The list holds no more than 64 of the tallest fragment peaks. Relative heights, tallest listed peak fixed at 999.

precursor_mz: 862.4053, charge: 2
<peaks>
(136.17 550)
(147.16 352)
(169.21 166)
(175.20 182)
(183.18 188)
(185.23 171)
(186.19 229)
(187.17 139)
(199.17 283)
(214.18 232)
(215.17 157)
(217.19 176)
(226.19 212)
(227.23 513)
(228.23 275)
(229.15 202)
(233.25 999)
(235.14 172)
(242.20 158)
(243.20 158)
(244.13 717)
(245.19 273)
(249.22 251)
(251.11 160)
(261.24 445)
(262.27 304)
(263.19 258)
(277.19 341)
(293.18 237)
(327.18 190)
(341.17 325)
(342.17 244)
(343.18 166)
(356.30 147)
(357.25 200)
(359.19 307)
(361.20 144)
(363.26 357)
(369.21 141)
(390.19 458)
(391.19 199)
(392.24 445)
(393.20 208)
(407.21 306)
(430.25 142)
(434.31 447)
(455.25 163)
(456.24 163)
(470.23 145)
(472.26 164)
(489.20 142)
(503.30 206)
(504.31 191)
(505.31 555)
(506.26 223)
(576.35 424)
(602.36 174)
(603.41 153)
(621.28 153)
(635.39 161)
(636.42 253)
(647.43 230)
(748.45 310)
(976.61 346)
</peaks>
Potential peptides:
1. LFEDNELDTAAAATDK (confidence 99%)
Calculated mass: 1722.7948 Da; Precursor error: +0.7 ppm; Explained intensity: 31%; Cleavages seen: 9 of 15; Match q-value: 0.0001; Protein: Calcium-transporting ATPase (724440, A0A7M7LIA5); Residues: 12-27; Taxon: Apis mellifera; Observed mass: 1722.796 Da; Residues whose order the peaks leave open: L1-F2, D4-E6, L7-D8, T14-D15
Matched peaks: {"y1": 147.16, "y3": 363.26, "y4": 434.31, "y6": 576.35, "y7": 647.43, "y8": 748.45, "y10": 976.61, "b2": 261.24, "b3": 390.19, "b2-H2O": 243.20, "b5-NH3": 602.36, "a2": 233.25, "y5 or b4": 505.31}

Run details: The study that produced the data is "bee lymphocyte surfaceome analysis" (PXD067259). Organism of origin: Apis mellifera. The study maps the cell surface proteome (surfaceome) of honey bee hemocytes to catalogue proteins that mediate immune cell interactions. Hemocytes were shaved with trypsin to release surface peptides, which were analysed by shotgun proteomics alongside transcriptomics. Conditions of this sample: material: hemocytes; extract: cell-surface tryptic shaving peptides. Digest: trypsin. The peptide ions were fragmented by HCD; the mass spectrometer was Orbitrap Exploris 240. MS2 resolution: low (0.5 m/z tolerance).